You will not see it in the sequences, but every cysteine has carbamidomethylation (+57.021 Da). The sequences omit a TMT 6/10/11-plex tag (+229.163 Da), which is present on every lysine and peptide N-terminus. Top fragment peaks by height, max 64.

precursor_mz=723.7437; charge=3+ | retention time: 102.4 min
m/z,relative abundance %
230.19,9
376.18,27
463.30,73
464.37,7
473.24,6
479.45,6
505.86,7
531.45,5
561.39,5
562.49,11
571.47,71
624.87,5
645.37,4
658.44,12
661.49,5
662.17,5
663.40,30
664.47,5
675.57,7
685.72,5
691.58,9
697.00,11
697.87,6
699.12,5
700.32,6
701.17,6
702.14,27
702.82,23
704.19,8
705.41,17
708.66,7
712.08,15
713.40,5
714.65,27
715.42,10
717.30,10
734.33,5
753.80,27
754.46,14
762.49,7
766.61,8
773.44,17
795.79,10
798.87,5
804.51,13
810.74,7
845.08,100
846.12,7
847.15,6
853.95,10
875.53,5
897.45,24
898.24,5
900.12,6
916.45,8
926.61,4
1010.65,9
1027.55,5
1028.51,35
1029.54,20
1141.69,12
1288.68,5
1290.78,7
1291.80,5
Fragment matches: 376.18 (y1), 463.30 (y2), 663.40 (y4), 762.49 (y5), 1141.69 (y9), 571.47 (y9²⁺), 734.33 (y13²⁺), 798.87 (y14²⁺), 773.44 (b5), 1028.51 (b8), 704.19 (b12²⁺), 753.80 (b13²⁺), 804.51 (b14²⁺), 853.95 (b15²⁺), 897.45 (b16²⁺), 645.37 (y4-H2O), 505.86 (b8-H2O²⁺), 845.08 (b15-H2O²⁺), 562.49 (y3 or y9-H2O²⁺), 464.37 (y2 13C), 664.47 (y4 13C), 1029.54 (b8 13C)
Candidate sequences:
- TLEEAPSAPPQGVTVSK (prob. 99%)
Calculated mass: 2168.2094 Da; Error: -0.1 ppm; Intensity explained: 59%; Backbone bonds with an ion: 9 of 16; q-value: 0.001; Species: Homo sapiens; Measured neutral mass: 2168.209 Da; Residues the ladder does not order: T1-E3, P6-A8, P9-G12

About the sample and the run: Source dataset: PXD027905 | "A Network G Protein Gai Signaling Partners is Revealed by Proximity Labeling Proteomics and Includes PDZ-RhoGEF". Sample: Homo sapiens. The protein sample was treated with trypsin for digestion. MS2 spectra: CID, acquired on Orbitrap Fusion. Fragment m/z values are accurate only to about 0.5.